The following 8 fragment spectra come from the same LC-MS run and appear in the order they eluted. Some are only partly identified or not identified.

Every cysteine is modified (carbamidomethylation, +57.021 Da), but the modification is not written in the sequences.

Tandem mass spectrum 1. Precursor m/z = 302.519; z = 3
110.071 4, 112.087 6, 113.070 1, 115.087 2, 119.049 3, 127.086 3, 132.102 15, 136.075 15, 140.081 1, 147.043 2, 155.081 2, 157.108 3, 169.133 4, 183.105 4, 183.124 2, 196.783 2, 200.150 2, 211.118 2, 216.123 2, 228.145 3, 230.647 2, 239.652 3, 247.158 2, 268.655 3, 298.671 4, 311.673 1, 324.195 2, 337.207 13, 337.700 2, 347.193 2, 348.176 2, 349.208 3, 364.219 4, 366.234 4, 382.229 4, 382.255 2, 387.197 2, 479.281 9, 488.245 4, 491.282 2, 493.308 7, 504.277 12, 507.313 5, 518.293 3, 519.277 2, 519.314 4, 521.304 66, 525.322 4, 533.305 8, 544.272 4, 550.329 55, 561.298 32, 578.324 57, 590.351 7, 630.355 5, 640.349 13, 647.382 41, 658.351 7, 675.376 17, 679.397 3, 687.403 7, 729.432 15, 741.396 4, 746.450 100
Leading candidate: RAHRGPVL (prob. 0.98)
Identified fragments: [(521.304, "b(4)"), (578.324, "b(5)"), (550.329, "a(5)"), (647.382, "a(6)"), (561.298, "b(5)-NH3"), (675.376, "b(6)"), (132.102, "y(1)"), (337.207, "a(3)"), (504.277, "b(4)-NH3"), (493.308, "a(4)"), (658.351, "b(6)-NH3"), (112.087, "imm R-NH3"), (110.071, "imm H"), (183.105, "b(3)²⁺"), (228.145, "b(2)"), (200.150, "a(2)"), (348.176, "b(3)-NH3"), (211.118, "b(2)-NH3"), (347.193, "b(3)-H2O")]

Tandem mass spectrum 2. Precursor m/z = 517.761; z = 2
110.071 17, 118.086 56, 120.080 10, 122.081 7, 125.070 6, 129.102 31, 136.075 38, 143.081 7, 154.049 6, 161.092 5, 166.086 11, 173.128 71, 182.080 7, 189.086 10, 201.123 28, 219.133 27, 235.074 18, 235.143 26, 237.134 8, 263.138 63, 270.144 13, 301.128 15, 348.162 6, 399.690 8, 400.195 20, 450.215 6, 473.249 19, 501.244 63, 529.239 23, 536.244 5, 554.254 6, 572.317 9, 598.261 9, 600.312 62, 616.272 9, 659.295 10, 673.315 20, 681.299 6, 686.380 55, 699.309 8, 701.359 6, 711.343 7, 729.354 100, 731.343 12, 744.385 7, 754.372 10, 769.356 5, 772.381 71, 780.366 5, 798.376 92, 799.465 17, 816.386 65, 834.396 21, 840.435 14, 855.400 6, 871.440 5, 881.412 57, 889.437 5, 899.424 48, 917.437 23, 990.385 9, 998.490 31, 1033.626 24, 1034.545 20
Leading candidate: unassigned

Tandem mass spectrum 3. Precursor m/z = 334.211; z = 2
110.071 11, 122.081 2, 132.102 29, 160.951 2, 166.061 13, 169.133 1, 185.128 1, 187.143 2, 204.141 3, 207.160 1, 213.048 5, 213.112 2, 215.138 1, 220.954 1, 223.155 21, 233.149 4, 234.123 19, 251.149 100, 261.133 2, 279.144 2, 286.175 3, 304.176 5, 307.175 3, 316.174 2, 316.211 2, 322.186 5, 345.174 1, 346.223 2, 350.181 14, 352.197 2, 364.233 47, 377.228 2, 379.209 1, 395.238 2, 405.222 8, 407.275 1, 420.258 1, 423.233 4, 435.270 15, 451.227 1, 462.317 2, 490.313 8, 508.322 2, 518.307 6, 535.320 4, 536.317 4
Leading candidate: not identified

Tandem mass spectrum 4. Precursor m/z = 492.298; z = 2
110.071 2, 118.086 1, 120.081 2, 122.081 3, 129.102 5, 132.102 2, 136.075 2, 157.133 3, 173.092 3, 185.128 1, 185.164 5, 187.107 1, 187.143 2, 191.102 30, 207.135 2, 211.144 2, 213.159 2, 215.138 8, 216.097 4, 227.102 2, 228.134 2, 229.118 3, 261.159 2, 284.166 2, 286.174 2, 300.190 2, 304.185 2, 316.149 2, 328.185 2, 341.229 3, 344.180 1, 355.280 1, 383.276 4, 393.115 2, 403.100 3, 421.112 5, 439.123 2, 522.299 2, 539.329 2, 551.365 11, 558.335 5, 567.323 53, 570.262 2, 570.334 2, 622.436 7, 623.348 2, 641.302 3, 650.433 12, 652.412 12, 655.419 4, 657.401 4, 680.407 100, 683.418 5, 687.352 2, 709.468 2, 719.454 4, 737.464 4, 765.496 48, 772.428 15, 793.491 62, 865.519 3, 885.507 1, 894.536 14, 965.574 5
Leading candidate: RLAPEIITA (prob. 0.90)
Identified fragments: [(680.407, "b(6)"), (793.491, "b(7)"), (567.323, "b(5)"), (765.496, "a(7)"), (191.102, "y(2)"), (894.536, "b(8)"), (652.412, "a(6)"), (215.138, "internal IT"), (173.092, "y(2)-H2O"), (341.229, "b(3)"), (157.133, "internal LA-CO"), (227.102, "internal PE"), (187.143, "internal IT-CO"), (539.329, "a(5)"), (284.166, "b(5)²⁺"), (304.185, "y(3)"), (286.174, "y(3)-H2O"), (185.128, "internal LA")]

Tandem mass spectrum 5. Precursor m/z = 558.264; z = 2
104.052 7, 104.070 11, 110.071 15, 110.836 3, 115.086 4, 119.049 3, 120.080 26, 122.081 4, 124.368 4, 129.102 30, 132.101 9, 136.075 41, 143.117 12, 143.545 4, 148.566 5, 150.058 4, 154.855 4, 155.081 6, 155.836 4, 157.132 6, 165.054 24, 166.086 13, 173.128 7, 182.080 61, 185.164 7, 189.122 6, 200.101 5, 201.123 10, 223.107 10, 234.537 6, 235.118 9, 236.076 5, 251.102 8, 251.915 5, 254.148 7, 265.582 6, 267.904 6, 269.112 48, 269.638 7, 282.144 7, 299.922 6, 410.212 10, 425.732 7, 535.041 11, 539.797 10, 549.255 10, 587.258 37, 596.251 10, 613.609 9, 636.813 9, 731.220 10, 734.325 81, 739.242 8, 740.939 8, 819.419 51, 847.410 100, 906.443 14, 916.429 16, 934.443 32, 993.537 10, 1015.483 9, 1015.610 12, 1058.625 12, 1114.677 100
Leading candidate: unknown

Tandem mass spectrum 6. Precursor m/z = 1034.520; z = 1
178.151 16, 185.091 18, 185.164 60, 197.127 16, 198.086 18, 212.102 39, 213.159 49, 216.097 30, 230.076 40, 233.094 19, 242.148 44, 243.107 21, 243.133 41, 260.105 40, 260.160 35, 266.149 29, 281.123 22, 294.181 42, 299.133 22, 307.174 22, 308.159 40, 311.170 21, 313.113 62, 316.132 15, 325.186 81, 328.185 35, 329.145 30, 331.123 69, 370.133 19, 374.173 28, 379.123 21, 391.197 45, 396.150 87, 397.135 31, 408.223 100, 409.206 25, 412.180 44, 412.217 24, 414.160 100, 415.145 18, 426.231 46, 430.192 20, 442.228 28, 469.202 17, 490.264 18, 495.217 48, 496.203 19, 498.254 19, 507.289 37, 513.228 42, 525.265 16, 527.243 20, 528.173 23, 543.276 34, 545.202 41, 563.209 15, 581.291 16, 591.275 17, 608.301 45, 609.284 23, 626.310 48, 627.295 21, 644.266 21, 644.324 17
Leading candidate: IVDNTTMQL (prob. 0.95)
Identified fragments: [(185.164, "a(2)"), (213.159, "b(2)"), (626.310, "b(6)-H2O"), (391.197, "y(3)"), (242.148, "y(2)-H2O"), (328.185, "b(3)"), (260.160, "y(2)"), (543.276, "b(5)"), (442.228, "b(4)"), (627.295, "b(6)-NH3"), (644.324, "b(6)"), (525.265, "b(5)-H2O")]

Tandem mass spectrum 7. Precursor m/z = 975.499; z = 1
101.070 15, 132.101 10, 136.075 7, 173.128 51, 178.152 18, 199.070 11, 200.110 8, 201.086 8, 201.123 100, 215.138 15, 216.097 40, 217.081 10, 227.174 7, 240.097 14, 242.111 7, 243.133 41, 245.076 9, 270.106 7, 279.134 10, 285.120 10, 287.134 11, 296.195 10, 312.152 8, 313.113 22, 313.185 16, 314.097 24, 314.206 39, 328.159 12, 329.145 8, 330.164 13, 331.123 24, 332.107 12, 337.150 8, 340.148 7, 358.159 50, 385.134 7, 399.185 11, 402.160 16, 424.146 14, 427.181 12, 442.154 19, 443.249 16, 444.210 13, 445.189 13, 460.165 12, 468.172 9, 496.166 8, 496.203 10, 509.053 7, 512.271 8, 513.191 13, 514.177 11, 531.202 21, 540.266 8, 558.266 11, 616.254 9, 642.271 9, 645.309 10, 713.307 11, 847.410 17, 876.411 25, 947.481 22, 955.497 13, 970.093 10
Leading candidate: VTLESDAQL (prob. 0.60); SLIEDSQAL (prob. 0.30)
More than one peptide fits the precursor and some of the fragments.
Identified fragments, assuming the first: [(201.123, "b(2)"), (173.128, "a(2)"), (314.206, "b(3)"), (314.097, "internal ESD-H2O"), (313.185, "y(3)-H2O"), (443.249, "b(4)"), (402.160, "internal SDAQ"), (101.070, "imm Q"), (445.189, "internal LESD"), (330.164, "internal LES"), (332.107, "internal ESD"), (645.309, "b(6)"), (132.101, "y(1)"), (312.152, "internal LES-H2O"), (512.271, "b(5)-H2O")]

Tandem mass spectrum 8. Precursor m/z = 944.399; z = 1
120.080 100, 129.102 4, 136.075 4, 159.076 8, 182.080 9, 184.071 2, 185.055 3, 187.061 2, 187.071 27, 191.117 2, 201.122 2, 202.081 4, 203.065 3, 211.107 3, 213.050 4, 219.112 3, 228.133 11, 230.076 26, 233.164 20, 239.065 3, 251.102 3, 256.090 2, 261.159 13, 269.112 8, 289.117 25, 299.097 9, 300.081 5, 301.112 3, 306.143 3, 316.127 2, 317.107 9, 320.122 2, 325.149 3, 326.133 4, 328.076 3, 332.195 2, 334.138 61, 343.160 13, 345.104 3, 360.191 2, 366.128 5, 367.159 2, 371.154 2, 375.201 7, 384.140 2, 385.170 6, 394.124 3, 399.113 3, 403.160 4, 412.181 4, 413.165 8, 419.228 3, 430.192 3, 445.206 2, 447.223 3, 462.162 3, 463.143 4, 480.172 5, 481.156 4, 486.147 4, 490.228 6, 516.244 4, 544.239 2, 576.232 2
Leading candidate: DAFLNDSY (prob. 0.95)
Identified fragments: [(120.080, "imm F"), (334.138, "b(3)"), (187.071, "b(2)"), (230.076, "internal ND"), (233.164, "internal FL-CO"), (261.159, "internal FL"), (343.160, "internal LND"), (228.133, "internal LN"), (317.107, "internal NDS"), (299.097, "internal NDS-H2O"), (182.080, "y(1)"), (269.112, "y(2)"), (159.076, "a(2)"), (375.201, "internal FLN"), (490.228, "internal FLND"), (366.128, "y(3)-H2O"), (480.172, "y(4)-H2O"), (481.156, "y(4)-NH3"), (136.075, "imm Y"), (202.081, "internal ND-CO"), (430.192, "internal LNDS"), (447.223, "b(4)"), (185.055, "internal DS-H2O"), (251.102, "y(2)-H2O"), (306.143, "a(3)"), (219.112, "internal AF"), (203.065, "internal DS"), (419.228, "a(4)"), (544.239, "b(5)-NH3"), (384.140, "y(3)"), (332.195, "internal AFL"), (191.117, "internal AF-CO")]

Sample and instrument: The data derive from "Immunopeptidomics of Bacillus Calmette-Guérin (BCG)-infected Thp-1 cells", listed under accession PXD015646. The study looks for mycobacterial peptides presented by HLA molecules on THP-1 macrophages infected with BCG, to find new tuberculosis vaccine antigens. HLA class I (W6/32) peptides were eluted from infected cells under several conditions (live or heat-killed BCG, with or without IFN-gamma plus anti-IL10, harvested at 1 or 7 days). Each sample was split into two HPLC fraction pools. Sample details: organism: Homo sapiens infected with Mycobacterium bovis BCG; strain: THP-1; material: macrophage-like cells (PMA-differentiated); treatment: infection with BCG-GFP; extract: HLA class I-bound peptides (W6/32 immunoprecipitation); fraction: pooled odd HPLC fractions. The peptides went into the measurement without being digested by a protease. For these measurements the instrument was Orbitrap Fusion Lumos.